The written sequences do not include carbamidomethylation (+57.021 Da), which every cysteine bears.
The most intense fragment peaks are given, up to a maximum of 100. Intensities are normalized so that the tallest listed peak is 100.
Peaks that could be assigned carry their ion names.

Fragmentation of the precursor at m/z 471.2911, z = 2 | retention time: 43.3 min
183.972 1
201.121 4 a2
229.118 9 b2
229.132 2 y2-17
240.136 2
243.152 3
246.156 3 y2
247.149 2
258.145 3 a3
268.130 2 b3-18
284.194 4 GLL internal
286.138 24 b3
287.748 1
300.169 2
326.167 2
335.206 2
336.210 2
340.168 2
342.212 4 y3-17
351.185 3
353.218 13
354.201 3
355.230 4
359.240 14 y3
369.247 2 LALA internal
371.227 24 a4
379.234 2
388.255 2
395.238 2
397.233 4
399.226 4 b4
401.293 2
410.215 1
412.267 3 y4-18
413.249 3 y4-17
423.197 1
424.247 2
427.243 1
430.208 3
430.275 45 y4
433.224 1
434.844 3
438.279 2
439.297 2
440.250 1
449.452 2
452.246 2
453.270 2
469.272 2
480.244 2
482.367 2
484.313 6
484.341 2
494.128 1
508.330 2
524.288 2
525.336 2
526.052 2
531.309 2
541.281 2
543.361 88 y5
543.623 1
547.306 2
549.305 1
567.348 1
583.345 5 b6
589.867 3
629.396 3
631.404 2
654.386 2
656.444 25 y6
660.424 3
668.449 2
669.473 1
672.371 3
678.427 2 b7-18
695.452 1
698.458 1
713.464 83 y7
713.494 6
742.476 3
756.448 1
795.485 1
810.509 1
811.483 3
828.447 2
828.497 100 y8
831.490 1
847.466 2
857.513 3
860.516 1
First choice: LDGLLALAR, secure
Theoretical neutral mass: 940.5706 Da
Precursor error: -3.1 ppm
Intensity explained: 74%
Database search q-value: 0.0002
Precursor neutral mass: 940.568 Da
Peptide ends: one end was not made by the enzyme
Residues whose order the peaks leave open: A8-R9

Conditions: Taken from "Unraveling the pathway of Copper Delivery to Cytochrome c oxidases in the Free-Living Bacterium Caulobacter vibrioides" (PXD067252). Sampled organism(s): Caulobacter vibrioides NA1000. Sample conditions: strain: NA1000; material: whole cells. Digestion of the proteins employed trypsin. The mass spectrometer was timsTOF Pro.